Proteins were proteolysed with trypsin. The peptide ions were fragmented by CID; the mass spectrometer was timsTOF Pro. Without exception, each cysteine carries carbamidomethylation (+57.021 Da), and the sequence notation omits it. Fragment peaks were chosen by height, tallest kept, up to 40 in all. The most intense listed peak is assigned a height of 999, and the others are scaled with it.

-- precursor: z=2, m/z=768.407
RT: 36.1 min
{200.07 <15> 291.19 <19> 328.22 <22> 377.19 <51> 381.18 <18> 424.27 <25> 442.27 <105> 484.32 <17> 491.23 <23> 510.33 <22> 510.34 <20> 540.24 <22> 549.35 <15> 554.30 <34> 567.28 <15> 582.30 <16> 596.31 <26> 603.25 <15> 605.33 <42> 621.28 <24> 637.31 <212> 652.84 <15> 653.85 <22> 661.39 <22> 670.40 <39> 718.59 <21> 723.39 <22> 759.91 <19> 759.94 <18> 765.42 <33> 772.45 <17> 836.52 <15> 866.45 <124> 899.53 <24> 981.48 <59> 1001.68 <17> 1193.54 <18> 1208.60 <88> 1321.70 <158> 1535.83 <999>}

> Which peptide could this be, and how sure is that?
{"TLLNLDTKPYSDR": "near certain"}

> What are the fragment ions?
328.22	b3
377.19	y3
424.27	b4-H2O
442.27	b4
491.23	y8(2+)
540.24	y4
637.31	y5
652.84	y11-NH3(2+)
670.40	b6
759.91	p-NH3(2+)
866.45	y7
899.53	b8
981.48	y8
1208.60	y10
1321.70	y11
1535.83	p

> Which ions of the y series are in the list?
y3, y4, y5, y7, y8, y10 and y11.